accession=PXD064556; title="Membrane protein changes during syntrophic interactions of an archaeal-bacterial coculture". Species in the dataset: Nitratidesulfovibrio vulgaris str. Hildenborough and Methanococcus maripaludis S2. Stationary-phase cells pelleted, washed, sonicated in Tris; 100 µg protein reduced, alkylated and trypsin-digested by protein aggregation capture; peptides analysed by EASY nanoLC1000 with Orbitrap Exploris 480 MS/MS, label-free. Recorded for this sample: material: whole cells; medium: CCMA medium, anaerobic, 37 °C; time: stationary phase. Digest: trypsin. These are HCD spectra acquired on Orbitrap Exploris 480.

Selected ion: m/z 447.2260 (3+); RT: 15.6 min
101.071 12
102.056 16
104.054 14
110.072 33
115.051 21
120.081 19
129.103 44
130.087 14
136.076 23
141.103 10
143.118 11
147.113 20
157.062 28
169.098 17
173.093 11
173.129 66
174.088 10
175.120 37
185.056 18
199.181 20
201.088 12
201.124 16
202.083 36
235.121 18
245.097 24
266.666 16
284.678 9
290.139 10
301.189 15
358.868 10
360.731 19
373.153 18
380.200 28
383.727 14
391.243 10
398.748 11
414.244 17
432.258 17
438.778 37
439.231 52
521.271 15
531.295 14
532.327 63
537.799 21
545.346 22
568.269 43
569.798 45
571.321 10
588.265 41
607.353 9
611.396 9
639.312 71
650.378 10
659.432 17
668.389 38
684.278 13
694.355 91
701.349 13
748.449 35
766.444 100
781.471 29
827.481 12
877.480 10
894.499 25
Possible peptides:
* SNPM[Oxidation]QPHPLFR | very high, 99%
Modified residues: oxidation on M4
Formula: C59H90N18O16S
Monoisotopic mass: 1338.6503 Da
Precursor error: +4.4 ppm
Bond coverage: 6 of 10
Taxon: Nitratidesulfovibrio vulgaris
Assigned peaks:
101.071 12 immonium Q
102.056 16 unassigned
104.054 14 immonium M
110.072 33 immonium H
115.051 21 unassigned
120.081 19 immonium F
129.103 44 unassigned
130.087 14 unassigned
136.076 23 unassigned
141.103 10 unassigned
143.118 11 unassigned
147.113 20 unassigned
157.062 28 unassigned
169.098 17 unassigned
173.093 11 unassigned
173.129 66 unassigned
174.088 10 a2
175.120 37 y1
185.056 18 b2-17
199.181 20 unassigned
201.088 12 unassigned
201.124 16 unassigned
202.083 36 b2
235.121 18 unassigned
245.097 24 unassigned
266.666 16 y4(2+)
284.678 9 unassigned
290.139 10 unassigned
301.189 15 unassigned
358.868 10 unassigned
360.731 19 unassigned
373.153 18 internal-PM[Oxidation]Q
380.200 28 y9(3+)
383.727 14 y6(2+)
391.243 10 unassigned
398.748 11 unassigned
414.244 17 unassigned
432.258 17 unassigned
438.778 37 unassigned
439.231 52 unassigned
521.271 15 y8(2+)
531.295 14 unassigned
532.327 63 y4
537.799 21 y9-64(2+)
545.346 22 unassigned
568.269 43 unassigned
569.798 45 y9(2+)
571.321 10 unassigned
588.265 41 unassigned
607.353 9 unassigned
611.396 9 unassigned
639.312 71 unassigned
650.378 10 unassigned
659.432 17 unassigned
668.389 38 unassigned
684.278 13 unassigned
694.355 91 unassigned
701.349 13 unassigned
748.449 35 unassigned
766.444 100 y6
781.471 29 unassigned
827.481 12 unassigned
877.480 10 y7-17
894.499 25 y7